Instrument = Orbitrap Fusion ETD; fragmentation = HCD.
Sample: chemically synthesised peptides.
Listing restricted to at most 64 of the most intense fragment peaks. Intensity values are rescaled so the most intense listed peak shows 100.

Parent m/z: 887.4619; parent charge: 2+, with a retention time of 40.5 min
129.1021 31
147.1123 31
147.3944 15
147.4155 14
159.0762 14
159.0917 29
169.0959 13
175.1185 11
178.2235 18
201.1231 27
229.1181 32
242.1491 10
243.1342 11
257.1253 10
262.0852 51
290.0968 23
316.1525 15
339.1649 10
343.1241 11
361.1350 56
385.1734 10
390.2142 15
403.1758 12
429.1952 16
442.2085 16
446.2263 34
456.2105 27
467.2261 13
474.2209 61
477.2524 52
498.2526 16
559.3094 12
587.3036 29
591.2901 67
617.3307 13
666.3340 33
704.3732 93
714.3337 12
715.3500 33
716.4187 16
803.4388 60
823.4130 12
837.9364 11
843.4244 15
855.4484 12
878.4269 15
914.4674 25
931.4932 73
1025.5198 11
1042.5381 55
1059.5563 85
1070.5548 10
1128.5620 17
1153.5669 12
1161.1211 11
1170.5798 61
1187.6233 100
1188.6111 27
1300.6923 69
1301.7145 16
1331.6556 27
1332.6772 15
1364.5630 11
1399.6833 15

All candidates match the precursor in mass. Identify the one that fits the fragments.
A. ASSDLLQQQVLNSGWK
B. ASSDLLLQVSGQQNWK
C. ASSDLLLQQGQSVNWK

Answer: A
Totals of matched b and y ions: 17 for A, 7 for B and 7 for C.

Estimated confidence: very high, 99%
Peak identities: y(1)-H2O (129.1021) | y(1) (147.1123) | b(2) (159.0762) | imm W (159.0917) | DL-CO internal (201.1231) | DL internal (229.1181) | LQ internal (242.1491) | QQ internal (257.1253) | SSD internal (290.0968) | SDL internal (316.1525) | b(4)-H2O (343.1241) | b(4) (361.1350) | y(3) (390.2142) | SSDL internal (403.1758) | a(5) (446.2263) | b(5)-H2O (456.2105) | b(5) (474.2209) | y(4) (477.2524) | a(6) (559.3094) | b(6) (587.3036) | y(5) (591.2901) | y(6) (704.3732) | b(7) (715.3500) | y(7) (803.4388) | b(8) (843.4244) | y(8)-NH3 (914.4674) | y(8) (931.4932) | y(9)-NH3 (1042.5381) | y(9) (1059.5563) | b(10) (1070.5548) | y(10)-NH3 (1170.5798) | y(10) (1187.6233) | y(10) isotope (1188.6111) | y(11) (1300.6923) | y(11) isotope (1301.7145)